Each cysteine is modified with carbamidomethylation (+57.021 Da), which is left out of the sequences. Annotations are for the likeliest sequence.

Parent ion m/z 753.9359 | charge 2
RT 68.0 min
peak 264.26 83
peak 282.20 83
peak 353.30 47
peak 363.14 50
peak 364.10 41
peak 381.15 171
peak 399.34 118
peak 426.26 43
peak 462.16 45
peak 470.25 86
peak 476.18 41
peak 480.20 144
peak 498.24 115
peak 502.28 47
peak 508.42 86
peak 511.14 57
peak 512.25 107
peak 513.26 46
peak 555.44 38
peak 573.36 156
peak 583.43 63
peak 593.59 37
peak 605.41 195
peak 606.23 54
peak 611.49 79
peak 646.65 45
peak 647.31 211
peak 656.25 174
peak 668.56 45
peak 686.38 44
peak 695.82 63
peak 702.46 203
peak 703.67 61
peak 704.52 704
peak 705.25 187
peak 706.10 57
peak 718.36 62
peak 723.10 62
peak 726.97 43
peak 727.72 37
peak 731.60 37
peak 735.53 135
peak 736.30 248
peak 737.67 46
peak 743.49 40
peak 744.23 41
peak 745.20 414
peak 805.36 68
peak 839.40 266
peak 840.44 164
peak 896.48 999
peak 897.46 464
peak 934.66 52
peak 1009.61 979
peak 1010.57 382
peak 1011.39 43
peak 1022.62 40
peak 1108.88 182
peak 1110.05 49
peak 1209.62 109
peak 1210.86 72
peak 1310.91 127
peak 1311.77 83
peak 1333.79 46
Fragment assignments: 502.28 y4, 573.36 y5, 702.46 y6, 839.40 y7, 896.48 y8, 1009.61 y9, 1108.88 y10, 1209.62 y11, 605.41 y11^2, 1310.91 y12, 656.25 y12^2, 704.52 y13^2, 399.34 b4, 498.24 b5, 611.49 b6, 668.56 b7, 805.36 b8, 934.66 b9, 381.15 b4-H2O, 480.20 b5-H2O, 470.25 a5, 583.43 a6, 745.20 prec-H2O^2, 840.44 y7+i, 897.46 y8+i, 1010.57 y9+i, 1110.05 y10+i, 1311.77 y12+i
Peptide call: VPTTVIGHEATILR
Match confidence: almost certain
Calculated mass: 1505.8566 Da
Precursor mass error: +0.4 ppm
Share of listed intensity explained: 73%
Bonds covered: 10 of 13
Source protein: 2-keto-4-pentenoate hydratase/2-oxohepta-3-ene-1,7-dioic acid hydratase in catechol pathway (HNR31_001631, A0A7V9Z6K0)
Position in protein: 122-135
Species: Thermaerobacillus caldiproteolyticus
Precursor neutral mass: 1505.857 Da

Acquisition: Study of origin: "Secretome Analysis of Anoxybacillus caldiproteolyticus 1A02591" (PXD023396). Derived from Thermaerobacillus caldiproteolyticus. The sample: strain: 1A02591; material: culture supernatant (secretome); medium: casein medium (0.3% casein, 0.2% yeast extract, artificial seawater, pH 7.5); time: 12 h growth at 55°C; extract: TCA/acetone precipitated proteins, trypsin digest; genome: JAEILW000000000. Proteolysis was carried out with trypsin. Data were collected with CID fragmentation on LTQ Orbitrap Elite. Fragments were measured at unit resolution, so match them within 0.5 m/z.